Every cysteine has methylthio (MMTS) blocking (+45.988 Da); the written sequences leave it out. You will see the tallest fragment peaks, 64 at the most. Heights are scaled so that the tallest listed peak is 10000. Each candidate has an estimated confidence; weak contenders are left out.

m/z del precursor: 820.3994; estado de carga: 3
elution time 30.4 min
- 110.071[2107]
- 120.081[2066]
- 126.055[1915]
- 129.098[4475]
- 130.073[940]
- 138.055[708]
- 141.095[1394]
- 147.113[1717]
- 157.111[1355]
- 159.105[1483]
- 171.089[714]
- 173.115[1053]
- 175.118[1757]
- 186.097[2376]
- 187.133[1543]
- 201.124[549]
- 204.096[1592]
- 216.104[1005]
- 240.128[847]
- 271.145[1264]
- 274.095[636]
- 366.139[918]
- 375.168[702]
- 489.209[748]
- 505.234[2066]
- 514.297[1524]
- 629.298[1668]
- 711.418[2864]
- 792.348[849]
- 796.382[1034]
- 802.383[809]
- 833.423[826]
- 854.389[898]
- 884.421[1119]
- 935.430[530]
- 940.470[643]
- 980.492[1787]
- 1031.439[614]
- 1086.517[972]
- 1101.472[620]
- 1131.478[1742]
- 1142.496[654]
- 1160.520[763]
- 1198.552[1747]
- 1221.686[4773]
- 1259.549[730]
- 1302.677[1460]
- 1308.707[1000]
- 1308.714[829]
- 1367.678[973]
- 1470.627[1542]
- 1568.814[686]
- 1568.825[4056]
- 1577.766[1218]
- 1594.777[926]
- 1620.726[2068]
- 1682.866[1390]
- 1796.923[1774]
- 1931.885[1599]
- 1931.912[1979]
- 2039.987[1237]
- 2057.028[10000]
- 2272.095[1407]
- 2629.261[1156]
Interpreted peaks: [(2057.028, "y(18)"), (1221.686, "y(11)"), (1568.825, "y(14)"), (711.418, "y(6)"), (980.492, "y(17)(2+)"), (1796.923, "y(16)"), (175.118, "y(1)"), (1470.627, "b(14)-H2O"), (1682.866, "y(15)"), (2039.987, "y(18)-NH3"), (1308.707, "y(12)"), (1086.517, "y(19)(2+)"), (833.423, "y(15)-NH3(2+)"), (489.209, "int(PYNN)"), (375.168, "int(PYN)")]
Best candidate: GQTN(deam)PYNNPYSPGPMKPTQLPR with an M+1 precursor
Match confidence: 0.75
Other possibilities: GQ(deam)TNPYNNPYSPGPMKPTQLPR with an M+1 precursor (confidence 0.10); something unlisted (confidence 0.15)

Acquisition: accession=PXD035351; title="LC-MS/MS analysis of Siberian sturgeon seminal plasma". The sample originates from Acipenser baerii. Seminal plasma by double centrifugation, 3 kDa concentration; TCEP reduction, MMTS alkylation, trypsin digestion, HLB desalting; Evosep One with C18 column, Orbitrap Exploris 480 DDA HCD, four MS1 ranges (350-600, 600-800, 800-1400, 350-1400 m/z). Experimental condition: material: seminal plasma; treatment: LH-RH injection. The proteins had been digested by trypsin. Instrument: Orbitrap Exploris 480.